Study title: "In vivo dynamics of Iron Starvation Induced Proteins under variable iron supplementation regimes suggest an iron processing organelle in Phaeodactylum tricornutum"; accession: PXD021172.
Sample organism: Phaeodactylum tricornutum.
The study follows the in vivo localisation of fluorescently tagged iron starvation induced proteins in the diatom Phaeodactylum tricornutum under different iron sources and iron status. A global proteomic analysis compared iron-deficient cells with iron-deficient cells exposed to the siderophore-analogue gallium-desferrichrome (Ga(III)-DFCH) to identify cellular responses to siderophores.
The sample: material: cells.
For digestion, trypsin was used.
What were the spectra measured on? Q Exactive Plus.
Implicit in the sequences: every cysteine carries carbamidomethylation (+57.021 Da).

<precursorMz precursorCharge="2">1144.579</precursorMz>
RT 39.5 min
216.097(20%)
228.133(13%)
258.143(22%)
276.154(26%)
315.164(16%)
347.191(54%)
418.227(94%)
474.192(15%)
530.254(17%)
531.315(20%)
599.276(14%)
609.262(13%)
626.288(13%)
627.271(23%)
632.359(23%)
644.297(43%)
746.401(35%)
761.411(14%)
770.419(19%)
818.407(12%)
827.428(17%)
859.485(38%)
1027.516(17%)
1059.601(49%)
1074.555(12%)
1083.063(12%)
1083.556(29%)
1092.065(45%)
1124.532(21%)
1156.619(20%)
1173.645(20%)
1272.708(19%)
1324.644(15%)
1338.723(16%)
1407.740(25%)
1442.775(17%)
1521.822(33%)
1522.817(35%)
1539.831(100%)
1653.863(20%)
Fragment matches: no ion series assigned
Best match: unknown
Measured neutral mass: 2287.143 Da